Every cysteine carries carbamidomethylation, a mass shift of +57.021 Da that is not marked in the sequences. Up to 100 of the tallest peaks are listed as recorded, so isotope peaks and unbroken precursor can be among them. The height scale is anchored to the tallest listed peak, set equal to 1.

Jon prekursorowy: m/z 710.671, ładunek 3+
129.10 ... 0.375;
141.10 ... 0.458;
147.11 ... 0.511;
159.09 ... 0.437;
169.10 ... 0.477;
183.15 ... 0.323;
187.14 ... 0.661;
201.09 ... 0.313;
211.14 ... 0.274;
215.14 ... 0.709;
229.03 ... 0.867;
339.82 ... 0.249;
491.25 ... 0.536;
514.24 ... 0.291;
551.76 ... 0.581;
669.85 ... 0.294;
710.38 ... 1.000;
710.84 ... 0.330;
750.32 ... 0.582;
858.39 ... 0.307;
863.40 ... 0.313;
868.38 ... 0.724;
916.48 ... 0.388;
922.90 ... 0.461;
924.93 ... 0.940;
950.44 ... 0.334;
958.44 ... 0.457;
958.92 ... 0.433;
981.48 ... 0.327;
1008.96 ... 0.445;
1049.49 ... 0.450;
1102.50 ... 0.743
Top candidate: ITAEEAISHEWISGN(+0.98)AASDK, probability 0.90
Elemental formula: C91H140N24O35
Monoisotopic mass: 2128.9913 Da
Protein: CaM kinase-like vesicle-associated protein (CAMKV, Q8NCB2)
Residues: 275-294
Order not fixed by the main ion series: E5-E10, S13-N15, A16-D19
Fragment annotation: 215.14 b2 | 187.14 a2 | 750.32 y8 | 491.25 y5 | 147.11 y1 | 922.90 y17++ | 958.44 y18++ | 1049.49 y10 | 1008.96 y19++ | 159.09 imm W | 129.10 y1-H2O | 201.09 AE internal | 863.40 y9 | 858.39 y16++

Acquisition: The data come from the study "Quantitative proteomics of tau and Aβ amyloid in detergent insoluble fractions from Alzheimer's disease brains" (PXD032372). Source organism: Homo sapiens. Digested with trypsin. Recorded with HCD fragmentation (instrument: Orbitrap Eclipse).